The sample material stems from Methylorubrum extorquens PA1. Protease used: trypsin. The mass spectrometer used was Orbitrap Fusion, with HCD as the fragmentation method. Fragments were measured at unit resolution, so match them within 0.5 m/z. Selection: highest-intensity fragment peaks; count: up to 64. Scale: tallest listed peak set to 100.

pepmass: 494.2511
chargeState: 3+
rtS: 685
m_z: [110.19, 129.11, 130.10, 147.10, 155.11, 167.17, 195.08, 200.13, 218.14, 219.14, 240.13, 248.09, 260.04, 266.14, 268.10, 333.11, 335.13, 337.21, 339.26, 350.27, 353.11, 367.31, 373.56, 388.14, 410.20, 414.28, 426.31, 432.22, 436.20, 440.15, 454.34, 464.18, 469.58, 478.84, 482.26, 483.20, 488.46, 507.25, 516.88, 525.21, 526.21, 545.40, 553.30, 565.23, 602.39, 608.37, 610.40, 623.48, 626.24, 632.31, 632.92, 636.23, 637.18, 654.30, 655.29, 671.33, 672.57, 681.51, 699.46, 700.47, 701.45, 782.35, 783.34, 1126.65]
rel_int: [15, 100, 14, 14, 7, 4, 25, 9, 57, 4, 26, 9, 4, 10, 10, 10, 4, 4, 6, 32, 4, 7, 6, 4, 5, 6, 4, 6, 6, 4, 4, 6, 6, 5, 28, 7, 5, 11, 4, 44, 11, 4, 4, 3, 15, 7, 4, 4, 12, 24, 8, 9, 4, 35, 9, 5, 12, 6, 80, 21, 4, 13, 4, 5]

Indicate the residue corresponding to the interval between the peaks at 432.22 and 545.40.
A residue mass of 113.08, that of leucine or isoleucine (L/I), matches the observed gap of 113.18.

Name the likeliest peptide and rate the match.
HGASGDEKPGLVDAK (confidence 0.99)

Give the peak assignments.
y1-H2O at 129.11; y1 at 147.10; b2 at 195.08; y2-H2O at 200.13; y2 at 218.14; b3-H2O at 248.09; b3 at 266.14; y3 at 333.11; b4-H2O at 335.13; y7++ at 350.27; b4 at 353.11; b5 at 410.20; y4 at 432.22; y9++ at 478.84; b6-H2O at 507.25; b6 at 525.21; b6 13C at 526.21; y5 at 545.40; y6 at 602.39; y12++ at 608.37; a7 at 626.24; b13++ at 632.31; b7-H2O at 636.23; b7-H2O 13C at 637.18; b7 at 654.30; b7 13C at 655.29; y14++ at 672.57; y7 at 699.46; y7 13C at 700.47; b8 at 782.35; b8 13C at 783.34

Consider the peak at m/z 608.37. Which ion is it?
It is y12++ at m/z 608.37: the last 12 residues (SGDEKPGLVDAK), charge 2+.

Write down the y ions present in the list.
y1, y2, y3, y4, y5, y6, y7, y9, y12 and y14.

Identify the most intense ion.
m/z 129.11, ion y1-H2O, the last residue (K), charge 1+ after loss of water.

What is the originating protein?
Ureidoglycolate lyase (TK0001_1469, A0A2N9AL45), residues 6 to 20 (shared; other genes: 1).